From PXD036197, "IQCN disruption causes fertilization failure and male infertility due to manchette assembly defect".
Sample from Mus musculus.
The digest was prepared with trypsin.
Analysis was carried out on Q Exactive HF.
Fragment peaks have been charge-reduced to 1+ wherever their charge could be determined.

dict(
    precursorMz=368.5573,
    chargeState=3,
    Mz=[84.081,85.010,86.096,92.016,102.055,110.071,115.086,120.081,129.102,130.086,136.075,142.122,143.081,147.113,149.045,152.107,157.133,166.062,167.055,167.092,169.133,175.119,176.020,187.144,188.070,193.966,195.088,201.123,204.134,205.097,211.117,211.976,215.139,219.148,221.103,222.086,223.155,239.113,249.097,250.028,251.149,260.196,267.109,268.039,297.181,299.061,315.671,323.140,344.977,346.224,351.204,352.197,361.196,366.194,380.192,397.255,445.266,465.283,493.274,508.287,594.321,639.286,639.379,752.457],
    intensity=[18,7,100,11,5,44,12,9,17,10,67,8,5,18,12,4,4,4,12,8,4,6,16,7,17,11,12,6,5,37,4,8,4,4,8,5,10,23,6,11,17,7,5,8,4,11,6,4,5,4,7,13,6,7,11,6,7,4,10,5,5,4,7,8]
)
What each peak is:
- L/I immonium, 86.096
- H immonium, 110.071
- y1+, 147.113
- K-NH3 immonium, 84.081
- y1-H2O+, 129.102
- b3+, 352.197
- int. IEH, 380.192
- y1-NH3+, 130.086
- int. HLIE, 493.274
- y6+, 752.457
- a2+, 187.144
- y7++, 445.266
- y2+, 260.196
- y5+, 639.379
- y3+, 397.255
- E immonium, 102.055
- y4-H2O+, 508.287
- b4+, 465.283
- b2+, 215.139
- y7+++, 297.181
Possible identities: {"LTHLIEHLK": "99%"}
Modifications: none
Theoretical neutral mass: 1102.6499 Da
Share of listed intensity explained: 41%
Bonds covered: 6 of 8
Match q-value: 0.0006
Protein's organism: Mus musculus
Precursor neutral mass: 1102.650 Da